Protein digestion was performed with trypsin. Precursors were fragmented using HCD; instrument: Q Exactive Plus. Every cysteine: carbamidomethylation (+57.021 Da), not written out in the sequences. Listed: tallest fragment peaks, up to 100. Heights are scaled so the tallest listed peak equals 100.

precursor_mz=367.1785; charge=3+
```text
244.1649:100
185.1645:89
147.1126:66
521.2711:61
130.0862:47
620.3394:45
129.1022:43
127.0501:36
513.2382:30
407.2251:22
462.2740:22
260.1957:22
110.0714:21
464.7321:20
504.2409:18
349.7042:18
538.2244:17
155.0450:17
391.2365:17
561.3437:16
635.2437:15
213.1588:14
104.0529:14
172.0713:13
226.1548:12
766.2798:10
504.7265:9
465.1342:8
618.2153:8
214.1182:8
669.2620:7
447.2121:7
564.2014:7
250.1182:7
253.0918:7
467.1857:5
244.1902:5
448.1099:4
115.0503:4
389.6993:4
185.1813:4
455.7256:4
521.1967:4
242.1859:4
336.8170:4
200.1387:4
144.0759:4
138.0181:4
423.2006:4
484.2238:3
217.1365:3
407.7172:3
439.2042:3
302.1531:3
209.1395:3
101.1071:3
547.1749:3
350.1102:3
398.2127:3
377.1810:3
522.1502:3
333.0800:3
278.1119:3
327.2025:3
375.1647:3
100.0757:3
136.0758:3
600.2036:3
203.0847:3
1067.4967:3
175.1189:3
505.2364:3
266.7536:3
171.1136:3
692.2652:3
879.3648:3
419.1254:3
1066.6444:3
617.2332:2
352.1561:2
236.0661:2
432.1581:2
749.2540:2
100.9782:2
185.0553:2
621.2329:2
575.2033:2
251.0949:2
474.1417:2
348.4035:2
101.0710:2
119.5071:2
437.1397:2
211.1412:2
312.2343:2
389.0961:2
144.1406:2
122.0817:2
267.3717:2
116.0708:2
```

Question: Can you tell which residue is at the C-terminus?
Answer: That is lysine (K).

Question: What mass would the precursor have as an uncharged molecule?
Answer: 1098.514 Da, which is the difference m/z − 1.00728 multiplied by 3.

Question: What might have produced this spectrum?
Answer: GNDDHVAMIK (99%)

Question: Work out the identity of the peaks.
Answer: 147.1126 is y1; 130.0862 is y1-NH3; 129.1022 is y1-H2O; 513.2382 is y9-NH3^2; 462.2740 is y4; 260.1957 is y2; 110.0714 is imm(H); 464.7321 is y8^2; 349.7042 is y6^2; 155.0450 is b2-NH3; 391.2365 is y3; 561.3437 is y5; 104.0529 is imm(M); 172.0713 is b2; 467.1857 is internal DDHV; 455.7256 is y8-H2O^2; 242.1859 is y2-H2O; 144.0759 is a2; 423.2006 is internal DHVA; 302.1531 is internal VAM; 101.1071 is imm(K); 398.2127 is y7-H2O^2; 692.2652 is b7-NH3

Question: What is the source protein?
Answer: 14-3-3 domain-containing protein (AXG93_1130s1190, A0A176VJA6), residues 80 to 89.

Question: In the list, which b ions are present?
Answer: b2.